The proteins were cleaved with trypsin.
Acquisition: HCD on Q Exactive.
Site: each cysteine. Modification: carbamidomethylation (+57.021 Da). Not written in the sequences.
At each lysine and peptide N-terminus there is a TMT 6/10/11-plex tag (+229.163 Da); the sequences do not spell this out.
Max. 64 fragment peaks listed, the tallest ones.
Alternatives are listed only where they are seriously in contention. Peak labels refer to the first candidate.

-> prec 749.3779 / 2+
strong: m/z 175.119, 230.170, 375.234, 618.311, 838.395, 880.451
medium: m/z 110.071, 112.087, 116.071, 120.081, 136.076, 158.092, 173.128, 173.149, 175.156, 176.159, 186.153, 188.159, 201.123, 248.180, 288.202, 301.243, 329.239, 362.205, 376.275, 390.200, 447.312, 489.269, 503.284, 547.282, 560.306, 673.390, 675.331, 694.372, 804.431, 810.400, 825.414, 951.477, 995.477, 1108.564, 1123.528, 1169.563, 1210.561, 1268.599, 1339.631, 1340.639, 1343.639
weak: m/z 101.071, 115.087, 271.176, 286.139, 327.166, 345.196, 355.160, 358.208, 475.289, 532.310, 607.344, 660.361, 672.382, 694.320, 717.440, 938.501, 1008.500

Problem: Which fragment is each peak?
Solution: 230.17 is tag ion | 375.23 is y3 | 175.12 is y1 | 880.45 is y8 | 618.31 is b3 | 838.40 is b5 | 390.20 is b1 | 362.21 is a1 | 1123.53 is b8 | 675.33 is b4 | 136.08 is imm. Y | 810.40 is a5 | 158.09 is y1-17 | 173.13 is SI-28 internal | 1108.56 is y10 | 951.48 is b6 | 995.48 is y9 | 503.28 is b2 | 201.12 is SI internal | 288.20 is y2 | 112.09 is imm. R-17 | 1210.56 is b9 | 547.28 is y5 | 271.18 is y2-17 | 286.14 is LDG internal | 475.29 is a2 | 358.21 is y3-17 | 660.36 is y6 | 1008.50 is b7

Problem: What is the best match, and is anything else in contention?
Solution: CLDGYIGDSIR
Probability: 99%
Other possibilities: none in contention